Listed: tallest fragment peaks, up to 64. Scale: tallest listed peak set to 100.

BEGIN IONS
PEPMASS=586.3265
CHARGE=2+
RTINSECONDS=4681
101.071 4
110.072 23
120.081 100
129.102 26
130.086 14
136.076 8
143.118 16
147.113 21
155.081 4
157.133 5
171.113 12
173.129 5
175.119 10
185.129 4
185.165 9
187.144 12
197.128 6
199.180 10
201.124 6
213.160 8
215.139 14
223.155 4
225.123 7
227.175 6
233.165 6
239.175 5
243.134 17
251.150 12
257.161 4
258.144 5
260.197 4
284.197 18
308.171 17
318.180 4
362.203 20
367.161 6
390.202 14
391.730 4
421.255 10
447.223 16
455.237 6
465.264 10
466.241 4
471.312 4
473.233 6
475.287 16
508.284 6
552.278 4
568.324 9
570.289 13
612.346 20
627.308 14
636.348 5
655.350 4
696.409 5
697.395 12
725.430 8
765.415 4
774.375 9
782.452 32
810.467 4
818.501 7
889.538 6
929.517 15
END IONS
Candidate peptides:
* (+27.99)-TLFGLHLSQK (confidence 90%)
Mods: formylation on the N-terminus; Formula: C54H86N14O15; Monoisotopic mass: 1170.6397 Da; Mass error: -1.1 ppm; Organism: Homo sapiens; Observed mass: 1170.638 Da; Order not shown by the fragments: T1-L2, S8-Q9
Fragment assignments: {"y1": 147.11, "y3": 362.20, "y4": 475.29, "y5": 612.35, "y6": 725.43, "y7": 782.45, "y7²⁺": 391.73, "y8": 929.52, "y8²⁺": 465.26, "b2": 243.13, "b3": 390.20, "b4": 447.22, "y1-H2O": 129.10, "y1-NH3": 130.09, "y2-H2O": 257.16, "y2-NH3": 258.14, "b2-H2O": 225.12, "a2": 215.14, "int(GL-CO)": 143.12, "int(GL)": 171.11, "int(LS-CO)": 173.13, "int(LS)": 201.12, "int(LH-CO)": 223.16, "int(LH)": 251.15, "int(GLH)": 308.17, "int(LFG)": 318.18, "int(GLHL)": 421.26, "int(FGLH)": 455.24, "int(HLSQ)": 466.24, "immonium Q": 101.07, "immonium H": 110.07, "immonium F": 120.08}

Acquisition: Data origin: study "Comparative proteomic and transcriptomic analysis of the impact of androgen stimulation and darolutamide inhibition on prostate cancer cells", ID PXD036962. Material from Homo sapiens was analysed. Recorded for this sample: strain: VCaP; material: prostate cancer cell line. Protease: trypsin. The mass spectrometer used was Q Exactive Plus, with HCD as the fragmentation method.